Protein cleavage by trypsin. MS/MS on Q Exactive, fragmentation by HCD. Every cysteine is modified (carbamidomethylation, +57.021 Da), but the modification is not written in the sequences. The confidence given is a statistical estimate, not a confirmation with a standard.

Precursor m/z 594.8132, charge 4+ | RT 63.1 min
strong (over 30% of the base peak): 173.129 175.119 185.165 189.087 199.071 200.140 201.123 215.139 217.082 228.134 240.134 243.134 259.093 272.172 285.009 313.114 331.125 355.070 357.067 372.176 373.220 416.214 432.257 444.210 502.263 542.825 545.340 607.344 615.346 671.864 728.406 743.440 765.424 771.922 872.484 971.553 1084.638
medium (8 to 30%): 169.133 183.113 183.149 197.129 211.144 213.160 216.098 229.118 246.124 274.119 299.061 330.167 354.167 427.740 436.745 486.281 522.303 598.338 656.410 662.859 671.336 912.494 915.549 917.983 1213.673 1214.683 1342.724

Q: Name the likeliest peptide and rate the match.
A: DTNIVGAYSLEELVEKLETPR
Assignment confidence: 99%

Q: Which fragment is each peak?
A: internal-SL-CO (173.13); y1 (175.12); internal-SL-H2O (183.11); internal-IV-CO (185.17); a2 (189.09); b2-H2O (199.07); internal-NI-CO (200.14); internal-SL (201.12); internal-IV (213.16); internal-LE-CO (215.14); internal-TN (216.10); b2 (217.08); internal-NI (228.13); internal-VE (229.12); internal-LE (243.13); internal-EE (259.09); y2 (272.17); b3-H2O (313.11); internal-SLE (330.17); b3 (331.13); internal-LEE-H2O (354.17); internal-LEE (372.18); y3 (373.22); a4 (416.21); y7-H2O++ (427.74); y7++ (436.75); b4 (444.21); y8++ (486.28); y4 (502.26); y9++ (542.83); y10-H2O++ (598.34); y10++ (607.34); y5 (615.35); y11-H2O++ (662.86); b7 (671.34); y11++ (671.86); y12++ (728.41); y6 (743.44); y13++ (771.92); y7 (872.48); y8 (971.55); y9 (1084.64); y10 (1213.67); y10 isotope (1214.68); y11 (1342.72)